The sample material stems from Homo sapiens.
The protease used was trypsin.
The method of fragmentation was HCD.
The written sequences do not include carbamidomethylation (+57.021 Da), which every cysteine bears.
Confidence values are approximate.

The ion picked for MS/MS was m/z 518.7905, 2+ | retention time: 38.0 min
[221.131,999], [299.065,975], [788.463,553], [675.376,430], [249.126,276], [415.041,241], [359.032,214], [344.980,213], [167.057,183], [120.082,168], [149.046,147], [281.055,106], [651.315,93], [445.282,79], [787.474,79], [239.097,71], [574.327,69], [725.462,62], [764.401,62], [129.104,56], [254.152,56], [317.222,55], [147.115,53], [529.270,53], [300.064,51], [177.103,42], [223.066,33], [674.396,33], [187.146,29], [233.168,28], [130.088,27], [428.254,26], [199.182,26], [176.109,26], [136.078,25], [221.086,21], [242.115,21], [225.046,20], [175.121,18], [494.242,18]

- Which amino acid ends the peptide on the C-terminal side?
  K = lysine.

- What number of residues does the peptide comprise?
  It contains 9 residues.

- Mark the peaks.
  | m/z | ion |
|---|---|
| 147.12 | y1+ +K |
| 317.22 | y3+ +GI |
| 445.28 | y4+ +Q |
| 574.33 | y5+ +Q(+0.98) |
| 675.38 | y6+ +T |
| 788.46 | y7+ +I |
| 249.13 | b2+ +TF |
| 129.10 | y1-H2O+ |
| 130.09 | y1-NH3+ |
| 428.25 | y4-NH3+ |
| 221.13 | a2+ |
| 120.08 | imm. F |

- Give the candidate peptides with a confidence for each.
  1) TFITQ(+0.98)QGIK - 0.95

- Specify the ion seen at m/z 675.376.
  The peak at m/z 675.376 comes from y6+, that is, the last 6 residues (TQQGIK), charge 1+.